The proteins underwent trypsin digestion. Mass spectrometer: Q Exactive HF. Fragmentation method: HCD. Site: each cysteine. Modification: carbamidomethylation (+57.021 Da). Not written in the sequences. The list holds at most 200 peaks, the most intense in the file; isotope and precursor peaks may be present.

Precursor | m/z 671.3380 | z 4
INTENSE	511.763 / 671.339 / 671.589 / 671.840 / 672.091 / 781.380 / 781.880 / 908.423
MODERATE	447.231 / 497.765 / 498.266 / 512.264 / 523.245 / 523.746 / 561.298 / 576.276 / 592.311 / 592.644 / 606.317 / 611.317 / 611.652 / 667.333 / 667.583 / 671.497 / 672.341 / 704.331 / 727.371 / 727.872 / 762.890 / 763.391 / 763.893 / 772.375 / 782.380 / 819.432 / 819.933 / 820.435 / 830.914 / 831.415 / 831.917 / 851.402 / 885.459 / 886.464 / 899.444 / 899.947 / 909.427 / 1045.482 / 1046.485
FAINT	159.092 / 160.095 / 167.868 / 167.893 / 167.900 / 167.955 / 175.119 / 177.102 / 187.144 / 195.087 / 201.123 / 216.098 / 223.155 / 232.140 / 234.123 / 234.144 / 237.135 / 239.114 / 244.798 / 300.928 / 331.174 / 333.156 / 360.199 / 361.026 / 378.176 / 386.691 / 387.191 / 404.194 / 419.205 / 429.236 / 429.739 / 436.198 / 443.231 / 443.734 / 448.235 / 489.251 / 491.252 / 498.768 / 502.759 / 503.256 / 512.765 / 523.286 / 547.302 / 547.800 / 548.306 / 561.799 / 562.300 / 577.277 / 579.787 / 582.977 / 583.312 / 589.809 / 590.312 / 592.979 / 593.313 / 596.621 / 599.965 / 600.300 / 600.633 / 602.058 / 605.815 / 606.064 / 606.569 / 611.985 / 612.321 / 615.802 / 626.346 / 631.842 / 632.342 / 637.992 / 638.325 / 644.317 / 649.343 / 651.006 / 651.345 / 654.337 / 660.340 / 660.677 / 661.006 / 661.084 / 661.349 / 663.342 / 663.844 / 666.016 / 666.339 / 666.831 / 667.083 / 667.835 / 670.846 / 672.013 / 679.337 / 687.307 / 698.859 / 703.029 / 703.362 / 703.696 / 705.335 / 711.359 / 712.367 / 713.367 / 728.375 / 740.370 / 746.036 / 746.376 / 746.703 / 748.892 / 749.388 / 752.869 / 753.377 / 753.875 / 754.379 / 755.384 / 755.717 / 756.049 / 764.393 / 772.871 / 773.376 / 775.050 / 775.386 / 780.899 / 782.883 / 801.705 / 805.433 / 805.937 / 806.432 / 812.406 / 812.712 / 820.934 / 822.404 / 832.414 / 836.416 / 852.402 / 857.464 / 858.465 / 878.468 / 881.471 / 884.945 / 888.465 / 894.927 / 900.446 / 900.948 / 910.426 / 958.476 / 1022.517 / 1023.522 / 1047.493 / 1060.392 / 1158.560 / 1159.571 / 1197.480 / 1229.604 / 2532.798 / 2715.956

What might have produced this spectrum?
- FDRPQQLHVGFQALHGFQESQGR (very high)

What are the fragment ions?
mz,ion
175.119,y(1)
195.087,internal HG
216.098,internal SQ
232.140,y(2)
237.135,internal HV
333.156,internal GFQ
360.199,y(3)
378.176,b(6)-NH3^2+
386.691,b(6)^2+
387.191,b(6)^2+ 13C
404.194,internal GFQA
419.205,b(3)
443.231,b(7)^2+
443.734,b(7)^2+ 13C
447.231,y(4)
448.235,y(4) 13C
502.759,b(8)-H2O^2+
503.256,b(8)-H2O^2+ 13C
511.763,b(8)^2+
512.264,b(8)^2+ 13C
512.765,b(8)^2+ 13C2
523.245,y(9)^2+
523.746,y(9)^2+ 13C
561.298,b(9)^2+
561.799,b(9)^2+ 13C
562.300,b(9)^2+ 13C2
576.276,y(5)
577.277,y(5) 13C
579.787,y(10)^2+
589.809,b(10)^2+
590.312,b(10)^2+ 13C
592.311,b(15)^3+
592.644,b(15)^3+ 13C
592.979,b(15)^3+ 13C2
593.313,b(15)^3+ 13C3
599.965,y(16)^3+
600.300,y(16)^3+ 13C
600.633,y(16)^3+ 13C2
605.815,y(21)^4+
606.064,y(21)^4+ 13C
606.317,y(21)^4+ 13C2
606.569,y(21)^4+ 13C3
611.317,b(16)^3+
611.652,b(16)^3+ 13C
611.985,b(16)^3+ 13C2
612.321,b(16)^3+ 13C3
644.317,b(5)
654.337,b(11)-H2O^2+
660.340,b(17)^3+
660.677,b(17)^3+ 13C
661.006,b(17)^3+ 13C2
663.342,b(11)^2+
663.844,b(11)^2+ 13C
666.831,precursor-H2O^4+
667.083,precursor-NH3^4+
667.333,precursor-NH3^4+ 13C
667.583,precursor-NH3^4+ 13C2
667.835,precursor-NH3^4+ 13C3
671.339,precursor^4+
671.589,precursor^4+ 13C
671.840,precursor^4+ 13C2
672.091,precursor^4+ 13C3
679.337,y(12)^2+
687.307,y(6)-NH3
703.029,b(18)^3+
703.362,b(18)^3+ 13C
703.696,b(18)^3+ 13C2
704.331,y(6)
705.335,y(6) 13C
727.371,b(12)^2+
727.872,b(12)^2+ 13C
728.375,b(12)^2+ 13C2
746.036,b(19)^3+
752.869,y(13)^2+
753.377,y(13)^2+ 13C
753.875,y(13)^2+ 13C2
754.379,y(13)^2+ 13C3
755.384,y(20)^3+
755.717,y(20)^3+ 13C
756.049,y(20)^3+ 13C2
762.890,b(13)^2+
763.391,b(13)^2+ 13C
763.893,b(13)^2+ 13C2
764.393,b(13)^2+ 13C3
772.375,b(6)
773.376,b(6) 13C
775.050,b(20)^3+
775.386,b(20)^3+ 13C
781.380,y(14)^2+
781.880,y(14)^2+ 13C
782.380,y(14)^2+ 13C2
782.883,y(14)^2+ 13C3
819.432,b(14)^2+
819.933,b(14)^2+ 13C
820.435,b(14)^2+ 13C2
820.934,b(14)^2+ 13C3
822.404,y(15)-NH3^2+
830.914,y(15)^2+
831.415,y(15)^2+ 13C
831.917,y(15)^2+ 13C2
832.414,y(15)^2+ 13C3
851.402,y(7)
852.402,y(7) 13C
857.464,a(7)
858.465,a(7) 13C
885.459,b(7)
886.464,b(7) 13C
899.444,y(16)^2+
899.947,y(16)^2+ 13C
900.446,y(16)^2+ 13C2
900.948,y(16)^2+ 13C3
908.423,y(8)
909.427,y(8) 13C
910.426,y(8) 13C2
1022.517,b(8)
1023.522,b(8) 13C
1045.482,y(9)
1046.485,y(9) 13C
1047.493,y(9) 13C2
1158.560,y(10)
1159.571,y(10) 13C
1229.604,y(11)